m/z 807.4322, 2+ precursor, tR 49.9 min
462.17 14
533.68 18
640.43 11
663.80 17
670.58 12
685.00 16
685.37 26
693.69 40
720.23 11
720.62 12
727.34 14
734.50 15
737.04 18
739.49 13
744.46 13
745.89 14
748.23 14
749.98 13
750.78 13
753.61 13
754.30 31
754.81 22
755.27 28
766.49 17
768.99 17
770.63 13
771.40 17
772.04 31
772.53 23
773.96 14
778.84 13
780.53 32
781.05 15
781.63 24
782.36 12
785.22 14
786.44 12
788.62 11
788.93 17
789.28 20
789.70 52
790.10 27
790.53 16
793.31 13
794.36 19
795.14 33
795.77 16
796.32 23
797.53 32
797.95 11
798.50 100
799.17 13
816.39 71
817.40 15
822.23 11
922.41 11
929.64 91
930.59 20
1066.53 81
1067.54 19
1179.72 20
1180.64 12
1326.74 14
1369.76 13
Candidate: SSIFLHLPQESEVK
Estimated probability: 99%
Runners-up: nothing close
Elemental formula: C73H116N18O23; Precursor error: +2.3 ppm; Intensity explained: 30%; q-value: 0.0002; Neutral mass: 1612.850 Da; Order not shown by the fragments: P8-E10, S11-K14
Peak labels:
462.17 14 y4
533.68 18 none
640.43 11 none
663.80 17 none
670.58 12 none
685.00 16 none
685.37 26 b6
693.69 40 none
720.23 11 none
720.62 12 y12^2
727.34 14 none
734.50 15 none
737.04 18 none
739.49 13 none
744.46 13 none
745.89 14 none
748.23 14 none
749.98 13 none
750.78 13 none
753.61 13 none
754.30 31 none
754.81 22 none
755.27 28 none
766.49 17 none
768.99 17 none
770.63 13 none
771.40 17 none
772.04 31 none
772.53 23 none
773.96 14 none
778.84 13 none
780.53 32 b7-H2O
781.05 15 none
781.63 24 none
782.36 12 none
785.22 14 none
786.44 12 none
788.62 11 none
788.93 17 none
789.28 20 none
789.70 52 none
790.10 27 none
790.53 16 none
793.31 13 none
794.36 19 none
795.14 33 none
795.77 16 none
796.32 23 none
797.53 32 none
797.95 11 none
798.50 100 none
799.17 13 none
816.39 71 y7
817.40 15 y7 M+1
822.23 11 none
922.41 11 none
929.64 91 y8
930.59 20 y8 M+1
1066.53 81 y9
1067.54 19 y9 M+1
1179.72 20 y10
1180.64 12 y10 M+1
1326.74 14 y11
1369.76 13 none

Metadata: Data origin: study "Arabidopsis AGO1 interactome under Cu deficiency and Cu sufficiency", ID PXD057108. Organism(s): Arabidopsis thaliana. The sample: strain: Col-0; material: seedlings; time: 12 days growth; extract: Strep-Tactin affinity purification of TST-AGO1 complexes. Protein cleavage by trypsin. Instrument: Orbitrap Fusion (fragmentation by CID). Expect fragment mass errors of up to 0.5 m/z.